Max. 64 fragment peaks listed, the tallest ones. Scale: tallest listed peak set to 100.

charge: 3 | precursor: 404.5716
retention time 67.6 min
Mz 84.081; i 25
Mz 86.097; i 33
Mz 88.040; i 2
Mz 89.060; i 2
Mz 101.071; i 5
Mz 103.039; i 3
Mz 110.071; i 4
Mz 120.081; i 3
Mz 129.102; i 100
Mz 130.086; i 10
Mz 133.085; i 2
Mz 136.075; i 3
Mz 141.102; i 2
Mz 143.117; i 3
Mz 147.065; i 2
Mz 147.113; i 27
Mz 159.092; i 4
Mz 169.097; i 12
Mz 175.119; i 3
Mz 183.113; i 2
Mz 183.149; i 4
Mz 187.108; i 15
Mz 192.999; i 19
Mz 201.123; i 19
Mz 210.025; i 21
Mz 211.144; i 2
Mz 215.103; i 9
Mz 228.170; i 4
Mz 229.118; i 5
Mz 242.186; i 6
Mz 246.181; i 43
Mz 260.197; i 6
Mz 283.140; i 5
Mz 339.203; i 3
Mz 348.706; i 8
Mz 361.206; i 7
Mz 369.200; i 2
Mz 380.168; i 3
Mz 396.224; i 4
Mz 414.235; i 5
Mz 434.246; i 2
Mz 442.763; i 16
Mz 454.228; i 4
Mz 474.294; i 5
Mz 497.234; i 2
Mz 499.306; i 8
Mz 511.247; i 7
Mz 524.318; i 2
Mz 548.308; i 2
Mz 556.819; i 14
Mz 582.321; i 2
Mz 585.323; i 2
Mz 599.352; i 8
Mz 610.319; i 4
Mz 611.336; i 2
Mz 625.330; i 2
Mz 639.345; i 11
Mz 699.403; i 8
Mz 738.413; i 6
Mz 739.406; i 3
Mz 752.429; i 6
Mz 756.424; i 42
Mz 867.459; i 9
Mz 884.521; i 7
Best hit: VDLKGPQIDVK
Estimated confidence: 95%
Formula: C54H94N14O17
Monoisotopic mass: 1210.6921 Da
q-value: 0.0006
Protein match: Protein AHNAK2 (AHNAK2, Q8IVF2)
Fragment assignments:
147.113 y1+
246.181 y2+
361.206 y3+
474.294 y4+
699.403 y6+
756.424 y7+
884.521 y8+
442.763 y8++
499.306 y9++
556.819 y10++
215.103 b2+
738.413 b7+
129.102 y1-H2O+
130.086 y1-NH3+
228.170 y2-H2O+
585.323 y5-NH3+
434.246 y8-NH3++
548.308 y10-NH3++
187.108 a2+
201.123 int DL-CO
229.118 int DL
242.186 int LK
283.140 int GPQ
339.203 int PQI
396.224 int GPQI
414.235 int DLKG
454.228 int PQID
84.081 immonium K-NH3
86.097 immonium L/I
88.040 immonium D
101.071 immonium Q

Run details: The study covers Homo sapiens and Mus musculus. The peptides come from proteins digested with trypsin. Instrument used: Q Exactive.